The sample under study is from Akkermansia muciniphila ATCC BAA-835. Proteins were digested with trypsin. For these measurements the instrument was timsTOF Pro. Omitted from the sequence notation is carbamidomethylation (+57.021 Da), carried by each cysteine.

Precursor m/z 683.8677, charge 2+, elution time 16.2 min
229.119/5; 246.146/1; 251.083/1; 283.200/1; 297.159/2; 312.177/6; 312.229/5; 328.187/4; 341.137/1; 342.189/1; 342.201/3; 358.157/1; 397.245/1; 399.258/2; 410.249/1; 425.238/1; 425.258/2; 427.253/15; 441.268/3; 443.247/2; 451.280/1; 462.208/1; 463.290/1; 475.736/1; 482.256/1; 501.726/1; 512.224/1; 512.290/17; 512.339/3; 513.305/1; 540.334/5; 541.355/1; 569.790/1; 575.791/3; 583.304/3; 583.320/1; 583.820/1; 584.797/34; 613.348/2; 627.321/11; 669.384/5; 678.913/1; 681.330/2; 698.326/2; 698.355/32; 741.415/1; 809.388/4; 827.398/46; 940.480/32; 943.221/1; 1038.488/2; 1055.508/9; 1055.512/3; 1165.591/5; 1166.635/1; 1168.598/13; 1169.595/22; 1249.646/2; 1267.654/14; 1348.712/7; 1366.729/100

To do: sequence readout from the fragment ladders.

The precursor m/z of 683.8677 at charge 2+ translates to a neutral mass of 1365.721 Da.

For the y series, read from the C-terminus and start from water plus a proton (19.018):
y2 312.177: +293.159 = a mass that would fit H + R
y3 425.258: +113.081 = L/I
y4 512.290: +87.032 = S
y5 627.321: +115.031 = D
y6 698.355: +71.034 = A
y7 827.398: +129.043 = E
y8 940.480: +113.082 = L/I
y9 1055.512: +115.032 = D
y10 1168.598: +113.086 = L/I
y11 1267.654: +99.056 = V
Final y -> MH+: 99.07 = V

Series: b; read from: N-terminus; start: a proton (1.007):
b 312.229: +311.222 = a gap of unknown composition
b 427.253: +115.024 = D
b 540.334: +113.081 = L/I
b 669.384: +129.050 = E

Sequence with mass gaps: VVLDLEADSL<293.159>. L stands for leucine or isoleucine, which have the same mass.

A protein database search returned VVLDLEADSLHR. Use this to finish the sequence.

The gap of 293.159 is HR, calculated 293.160.
Calculated mass 1365.725 Da; observed 1365.721 Da.

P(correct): 0.99
Explained peaks: 229.119 (int(LD)), 312.177 (y2), 312.229 (b3), 328.187 (int(VLD)), 342.201 (int(LDL)), 358.157 (int(DLE)), 399.258 (a4), 425.258 (y3), 427.253 (b4), 441.268 (int(VLDL)), 512.290 (y4), 512.339 (a5), 540.334 (b5), 575.791 (y10-H2O 2+), 584.797 (y10 2+), 627.321 (y5), 669.384 (b6), 681.330 (y6-NH3), 698.355 (y6), 809.388 (y7-H2O), 827.398 (y7), 940.480 (y8), 1038.488 (y9-NH3), 1055.512 (y9), 1168.598 (y10), 1249.646 (y11-H2O), 1267.654 (y11), 1366.729 (prec)